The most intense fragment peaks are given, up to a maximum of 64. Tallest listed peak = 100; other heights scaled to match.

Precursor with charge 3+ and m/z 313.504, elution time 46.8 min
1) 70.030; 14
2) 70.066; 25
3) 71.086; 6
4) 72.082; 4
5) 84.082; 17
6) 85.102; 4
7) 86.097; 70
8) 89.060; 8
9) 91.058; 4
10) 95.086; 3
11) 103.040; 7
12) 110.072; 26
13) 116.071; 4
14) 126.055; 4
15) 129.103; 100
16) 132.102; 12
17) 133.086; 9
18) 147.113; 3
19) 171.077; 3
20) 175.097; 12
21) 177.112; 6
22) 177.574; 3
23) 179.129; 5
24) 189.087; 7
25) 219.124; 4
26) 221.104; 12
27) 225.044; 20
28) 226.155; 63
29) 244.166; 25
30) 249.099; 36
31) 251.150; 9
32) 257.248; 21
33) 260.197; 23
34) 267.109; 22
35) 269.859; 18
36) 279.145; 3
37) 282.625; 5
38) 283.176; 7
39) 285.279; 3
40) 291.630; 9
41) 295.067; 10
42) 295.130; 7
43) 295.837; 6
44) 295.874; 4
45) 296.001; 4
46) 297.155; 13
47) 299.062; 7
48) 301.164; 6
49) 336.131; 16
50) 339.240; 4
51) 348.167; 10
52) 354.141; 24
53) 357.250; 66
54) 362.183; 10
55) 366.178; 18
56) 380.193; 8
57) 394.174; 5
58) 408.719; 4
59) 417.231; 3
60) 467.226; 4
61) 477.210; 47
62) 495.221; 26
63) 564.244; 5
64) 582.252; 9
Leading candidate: SEHLDPKL [99%]
Modified residues: none
Calculated mass: 937.4869 Da
Share of listed intensity explained: 41%
Bond coverage: 5 of 7
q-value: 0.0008
Species: Homo sapiens
Fragment ions:
1) 70.030; 14 unknown
2) 70.066; 25 imm P
3) 71.086; 6 unknown
4) 72.082; 4 unknown
5) 84.082; 17 imm K-17
6) 85.102; 4 unknown
7) 86.097; 70 imm L/I
8) 89.060; 8 unknown
9) 91.058; 4 unknown
10) 95.086; 3 unknown
11) 103.040; 7 unknown
12) 110.072; 26 imm H
13) 116.071; 4 unknown
14) 126.055; 4 unknown
15) 129.103; 100 unknown
16) 132.102; 12 y1
17) 133.086; 9 unknown
18) 147.113; 3 unknown
19) 171.077; 3 unknown
20) 175.097; 12 unknown
21) 177.112; 6 unknown
22) 177.574; 3 b3(2+)
23) 179.129; 5 y3(2+)
24) 189.087; 7 a2
25) 219.124; 4 unknown
26) 221.104; 12 unknown
27) 225.044; 20 unknown
28) 226.155; 63 unknown
29) 244.166; 25 unknown
30) 249.099; 36 unknown
31) 251.150; 9 unknown
32) 257.248; 21 unknown
33) 260.197; 23 y2
34) 267.109; 22 unknown
35) 269.859; 18 unknown
36) 279.145; 3 unknown
37) 282.625; 5 b5-18(2+)
38) 283.176; 7 unknown
39) 285.279; 3 unknown
40) 291.630; 9 b5(2+)
41) 295.067; 10 unknown
42) 295.130; 7 unknown
43) 295.837; 6 unknown
44) 295.874; 4 unknown
45) 296.001; 4 unknown
46) 297.155; 13 unknown
47) 299.062; 7 unknown
48) 301.164; 6 unknown
49) 336.131; 16 b3-18
50) 339.240; 4 y3-18
51) 348.167; 10 unknown
52) 354.141; 24 b3
53) 357.250; 66 y3
54) 362.183; 10 int. EHL-18
55) 366.178; 18 int. HLD
56) 380.193; 8 int. EHL
57) 394.174; 5 unknown
58) 408.719; 4 unknown
59) 417.231; 3 y7-18(2+)
60) 467.226; 4 b4
61) 477.210; 47 unknown
62) 495.221; 26 int. EHLD
63) 564.244; 5 b5-18
64) 582.252; 9 b5

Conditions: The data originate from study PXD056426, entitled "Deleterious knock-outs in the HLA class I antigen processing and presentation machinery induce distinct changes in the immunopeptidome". The sample was obtained from Homo sapiens. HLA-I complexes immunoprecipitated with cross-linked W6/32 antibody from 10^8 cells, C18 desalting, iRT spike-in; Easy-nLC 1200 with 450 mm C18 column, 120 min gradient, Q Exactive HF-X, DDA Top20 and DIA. Conditions of this sample: strain: HAP1; material: cultured cells; extract: HLA class I immunopeptides (W6/32 immunoprecipitation). Sample preparation did not include digestion with a protease. The data were collected using HCD fragmentation.